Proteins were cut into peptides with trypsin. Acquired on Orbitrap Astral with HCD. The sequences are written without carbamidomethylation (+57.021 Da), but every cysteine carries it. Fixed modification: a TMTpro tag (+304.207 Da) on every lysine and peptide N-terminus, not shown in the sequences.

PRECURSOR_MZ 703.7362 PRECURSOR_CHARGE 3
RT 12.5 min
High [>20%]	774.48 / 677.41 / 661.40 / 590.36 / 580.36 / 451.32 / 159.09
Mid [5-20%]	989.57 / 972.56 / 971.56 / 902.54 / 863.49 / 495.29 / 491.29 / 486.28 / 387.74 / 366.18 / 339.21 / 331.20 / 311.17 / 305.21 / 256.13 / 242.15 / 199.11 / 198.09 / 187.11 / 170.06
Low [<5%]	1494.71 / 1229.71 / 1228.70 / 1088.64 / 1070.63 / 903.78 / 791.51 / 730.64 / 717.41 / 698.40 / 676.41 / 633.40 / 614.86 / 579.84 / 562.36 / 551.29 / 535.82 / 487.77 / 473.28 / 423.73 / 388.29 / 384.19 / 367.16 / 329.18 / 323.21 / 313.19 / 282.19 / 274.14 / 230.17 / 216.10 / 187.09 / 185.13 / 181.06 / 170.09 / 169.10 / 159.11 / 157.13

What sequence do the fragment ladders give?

Precursor record: m/z 703.7362 | charge 3+ | neutral mass 2108.187 Da.

Here is the y series, read from the C-terminus and starting from water plus a proton (19.018):
y1 451.32: +432.30 = K(+304.21)
y2 580.36: +129.04 = E
y3 677.41: +97.05 = P
y4 863.49: +186.08 = W
What is left from the last y ion to MH+: 1245.70 = residues left unassigned

Here is the b series, read from the N-terminus and starting from a proton (1.007):
b1 491.29: +490.28 = W with the terminal +304.21
b2 590.36: +99.07 = V
b3 661.40: +71.04 = A
b4 774.48: +113.08 = L/I
b5 902.54: +128.06 = Q
b6 989.57: +87.03 = S
b7 1088.64: +99.07 = V

Given the precursor mass, the b ion at 1088.64 and the y ion at 863.49 break bonds that are 158.07 apart: maybe A + S, or G + T; order not shown

These steps get as far as WVALQSV{158.07}WPEK, leaving the gaps open. Any L could be I.

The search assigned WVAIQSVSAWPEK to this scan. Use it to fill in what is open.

158.07 Da is SA, whose residues add up to 158.069.
The whole peptide comes to 2108.192 Da, against 2108.187 measured.

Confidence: 0.99
Fragment matches: 451.32: y1, 580.36: y2, 677.41: y3, 339.21: y3^2+, 863.49: y4, 491.29: b1, 590.36: b2, 661.40: b3, 774.48: b4, 902.54: b5, 989.57: b6, 1088.64: b7, 423.73: y4-17^2+, 971.56: b6-18, 1070.63: b7-18, 1228.70: b9-18, 562.36: a2, 633.40: a3, 157.13: internal AI-28, 159.11: internal SV-28, 169.10: internal SV-18, 185.13: internal AI, 187.11: internal SV, 198.09: internal QS-18, 216.10: internal QS, 242.15: internal IQ, 256.13: internal SVS-18, 274.14: internal SVS, 311.17: internal IQS-18, 313.19: internal AIQ, 329.18: internal IQS, 159.09: imm(W), 305.21: intact tag, 1229.71: b9-18 isotope